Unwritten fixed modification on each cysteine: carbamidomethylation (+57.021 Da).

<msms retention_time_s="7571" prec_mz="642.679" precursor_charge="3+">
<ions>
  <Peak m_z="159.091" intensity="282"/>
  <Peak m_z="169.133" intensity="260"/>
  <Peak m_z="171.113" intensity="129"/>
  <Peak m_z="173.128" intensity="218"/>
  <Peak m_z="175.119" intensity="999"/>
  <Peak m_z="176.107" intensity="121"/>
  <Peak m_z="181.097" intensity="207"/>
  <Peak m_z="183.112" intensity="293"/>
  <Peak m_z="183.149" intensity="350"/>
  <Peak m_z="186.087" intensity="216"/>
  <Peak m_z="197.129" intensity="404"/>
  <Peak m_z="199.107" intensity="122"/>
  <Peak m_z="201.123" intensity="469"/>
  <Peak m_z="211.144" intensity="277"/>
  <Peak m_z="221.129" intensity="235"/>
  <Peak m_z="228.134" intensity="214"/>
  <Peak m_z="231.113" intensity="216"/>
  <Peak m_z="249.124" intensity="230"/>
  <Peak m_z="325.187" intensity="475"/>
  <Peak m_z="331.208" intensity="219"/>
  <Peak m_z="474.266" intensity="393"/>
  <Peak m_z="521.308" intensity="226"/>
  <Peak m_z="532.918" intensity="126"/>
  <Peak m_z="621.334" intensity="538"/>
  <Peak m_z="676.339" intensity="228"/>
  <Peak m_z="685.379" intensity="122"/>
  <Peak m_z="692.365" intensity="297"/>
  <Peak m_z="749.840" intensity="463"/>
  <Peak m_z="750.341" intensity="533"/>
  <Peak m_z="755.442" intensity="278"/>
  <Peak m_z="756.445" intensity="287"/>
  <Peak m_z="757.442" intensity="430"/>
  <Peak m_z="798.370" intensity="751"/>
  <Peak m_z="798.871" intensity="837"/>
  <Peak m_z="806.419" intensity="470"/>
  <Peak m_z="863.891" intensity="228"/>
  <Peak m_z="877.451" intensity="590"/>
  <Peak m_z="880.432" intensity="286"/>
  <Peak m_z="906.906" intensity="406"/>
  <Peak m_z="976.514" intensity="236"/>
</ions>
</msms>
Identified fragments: 175.119 is y1 +R, 474.266 is y4 +VAE, 621.334 is y5 +F, 692.365 is y6 +A, 806.419 is y7 +N, 877.451 is y8 +A, 976.514 is y9 +V, 249.124 is b2 +FT, 231.113 is b2-H2O, 221.129 is a2, 325.187 is internal PLN
Candidate: FTYPLNLTVANAFVAER [very likely, 90%]
Mods: none
Formula: C90H136N22O25
Theoretical neutral mass: 1925.0047 Da
Share of listed intensity explained: 34%
Organism: Ruegeria pomeroyi
Neutral mass: 1925.015 Da
Residues the ladder does not order: F1-T2, Y3-T8, V14-E16

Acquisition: Species listed for the study: Alteromonas macleodii and Ruegeria pomeroyi DSS-3. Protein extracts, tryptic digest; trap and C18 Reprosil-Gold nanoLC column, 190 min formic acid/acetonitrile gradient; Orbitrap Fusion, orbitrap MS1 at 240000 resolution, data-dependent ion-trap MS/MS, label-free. Cleaved with trypsin. The peptides were measured on Orbitrap Fusion.